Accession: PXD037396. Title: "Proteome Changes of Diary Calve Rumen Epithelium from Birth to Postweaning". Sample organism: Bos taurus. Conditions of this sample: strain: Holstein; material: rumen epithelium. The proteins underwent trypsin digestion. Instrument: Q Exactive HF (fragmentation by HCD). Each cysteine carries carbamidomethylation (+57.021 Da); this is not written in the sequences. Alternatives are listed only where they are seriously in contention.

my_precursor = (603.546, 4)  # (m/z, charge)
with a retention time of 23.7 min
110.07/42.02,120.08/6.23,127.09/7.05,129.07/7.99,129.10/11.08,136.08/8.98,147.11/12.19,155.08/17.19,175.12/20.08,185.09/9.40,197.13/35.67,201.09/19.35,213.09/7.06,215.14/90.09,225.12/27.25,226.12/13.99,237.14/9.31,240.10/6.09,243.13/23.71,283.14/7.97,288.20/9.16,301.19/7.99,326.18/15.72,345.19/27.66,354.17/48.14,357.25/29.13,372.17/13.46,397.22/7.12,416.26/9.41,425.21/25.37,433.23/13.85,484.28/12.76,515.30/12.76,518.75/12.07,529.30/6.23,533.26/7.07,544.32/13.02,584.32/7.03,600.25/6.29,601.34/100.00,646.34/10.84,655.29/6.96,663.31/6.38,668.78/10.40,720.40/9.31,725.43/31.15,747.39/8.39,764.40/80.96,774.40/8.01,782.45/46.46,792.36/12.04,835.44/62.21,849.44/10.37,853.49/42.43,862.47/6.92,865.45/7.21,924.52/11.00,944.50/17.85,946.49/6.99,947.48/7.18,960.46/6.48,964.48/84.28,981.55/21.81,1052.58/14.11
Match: EQHVEHQEAEHLGLQLEQEK
Conf.: highly likely
Bond coverage: 6 of 19 | From protein: Involucrin (IVL, A0ABI0P6Q9) | Organism: Bos taurus | Measured neutral mass: 2410.155 Da | Order not shown by the fragments: E1-H11, G13-L14, E17-E19
Annotated peaks: [(110.07, "H immonium"), (129.10, "y1-H2O"), (147.11, "y1"), (240.10, "b2-H2O"), (529.30, "y9^2"), (533.26, "y4"), (600.25, "b10-H2O^2"), (646.34, "y5"), (668.78, "b11-H2O^2"), (774.40, "y6"), (944.50, "y8")]
Probable second peptide in the scan: EIEAYGQQLR/2 at m/z 603.81, with y1 175.12, b2 243.13, y2 288.20, b3 372.17, y3 416.26, y4 544.32, y5 601.34, y6 764.40, y7 835.44, y8 964.48